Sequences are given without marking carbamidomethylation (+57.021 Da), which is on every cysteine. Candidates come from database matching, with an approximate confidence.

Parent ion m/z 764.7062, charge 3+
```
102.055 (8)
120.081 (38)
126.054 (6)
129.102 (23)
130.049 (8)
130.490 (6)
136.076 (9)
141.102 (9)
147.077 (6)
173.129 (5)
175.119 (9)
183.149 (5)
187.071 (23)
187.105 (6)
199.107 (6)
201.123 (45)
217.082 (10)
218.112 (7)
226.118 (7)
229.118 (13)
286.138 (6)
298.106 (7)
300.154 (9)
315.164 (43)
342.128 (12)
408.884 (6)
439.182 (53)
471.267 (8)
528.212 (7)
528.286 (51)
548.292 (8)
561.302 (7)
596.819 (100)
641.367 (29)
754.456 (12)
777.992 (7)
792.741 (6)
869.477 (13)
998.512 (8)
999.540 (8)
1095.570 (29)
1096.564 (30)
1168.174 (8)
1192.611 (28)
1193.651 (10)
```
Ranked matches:
1. DLGEGEEGELAPPEDLLGRPQA - high, 99%
Chemical formula: C97H154N26O38
Monoisotopic mass: 2291.0917 Da
Mass error: +2.2 ppm
Share of listed intensity explained: 72%
Backbone bonds with an ion: 12 of 21
From protein: Reticulophagy regulator 2 (RETREG2, Q8NC44)
Residues the ladder does not order: D1-L2, E4-A11, Q21-A22
Assignments: 102.055 immonium E; 187.071 int. GE; 201.123 a2; 218.112 y2; 226.118 int. PQ; 229.118 b2; 286.138 b3; 300.154 int. LGE; 315.164 y3; 342.128 int. PED; 439.182 int. PPED; 471.267 y4; 528.286 y5; 548.292 y10++; 596.819 y11++; 641.367 y6; 754.456 y7; 869.477 y8; 998.512 y9; 1095.570 y10; 1096.564 y10 isotope; 1192.611 y11

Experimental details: Sample source (organism): Homo sapiens. Experimental condition: run type: fraction series; material: post-mortem brain tissue; clinical group: dementia; fraction: ERLIC fraction 18. Tandem mass spectra were obtained by HCD.